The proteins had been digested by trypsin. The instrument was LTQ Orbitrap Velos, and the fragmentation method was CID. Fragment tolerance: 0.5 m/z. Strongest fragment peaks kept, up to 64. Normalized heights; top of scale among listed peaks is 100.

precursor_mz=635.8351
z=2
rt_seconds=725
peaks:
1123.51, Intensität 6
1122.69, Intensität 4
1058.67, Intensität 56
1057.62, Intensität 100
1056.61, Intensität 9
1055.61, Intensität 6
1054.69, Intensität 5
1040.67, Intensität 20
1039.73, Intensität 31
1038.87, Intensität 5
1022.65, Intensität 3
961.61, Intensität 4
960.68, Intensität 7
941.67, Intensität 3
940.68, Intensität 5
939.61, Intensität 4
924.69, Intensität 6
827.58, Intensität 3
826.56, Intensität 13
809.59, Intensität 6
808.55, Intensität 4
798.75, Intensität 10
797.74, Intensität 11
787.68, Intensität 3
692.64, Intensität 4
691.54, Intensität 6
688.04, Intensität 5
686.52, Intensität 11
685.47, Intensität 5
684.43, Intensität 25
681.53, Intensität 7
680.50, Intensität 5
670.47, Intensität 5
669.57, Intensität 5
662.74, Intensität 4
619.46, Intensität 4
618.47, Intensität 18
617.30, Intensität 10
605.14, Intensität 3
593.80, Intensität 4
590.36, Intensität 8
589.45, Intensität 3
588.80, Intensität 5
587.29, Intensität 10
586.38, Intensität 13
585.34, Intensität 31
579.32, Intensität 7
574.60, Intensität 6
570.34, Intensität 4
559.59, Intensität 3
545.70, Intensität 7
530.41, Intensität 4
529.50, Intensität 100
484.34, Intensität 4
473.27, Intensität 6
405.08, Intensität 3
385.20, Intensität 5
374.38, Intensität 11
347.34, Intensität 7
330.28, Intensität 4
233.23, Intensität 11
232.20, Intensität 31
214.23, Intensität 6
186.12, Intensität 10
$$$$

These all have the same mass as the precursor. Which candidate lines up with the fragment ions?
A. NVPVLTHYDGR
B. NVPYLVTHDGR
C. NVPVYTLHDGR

Best fit: B
Matched b and y ions stand at 9 for A, 15 for B and 10 for C.

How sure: 0.99
Fragment matches:
ion	m/z
a2+	186.12
y2+	232.20
y3-NH3+	330.28
y3+	347.34
y4+	484.34
y9++	529.50
b5-NH3+	570.34
y5+	585.34
y5+ 13C	586.38
b6-NH3+	669.57
y6+	684.43
y6+ 13C	685.47
b6+	686.52
b7+	787.68
y7+	797.74
b8+	924.69
y8+	960.68
y8+ 13C	961.61
b9-NH3+	1022.65
b9+	1039.73
b9+ 13C	1040.67
y9+	1057.62
y9+ 13C	1058.67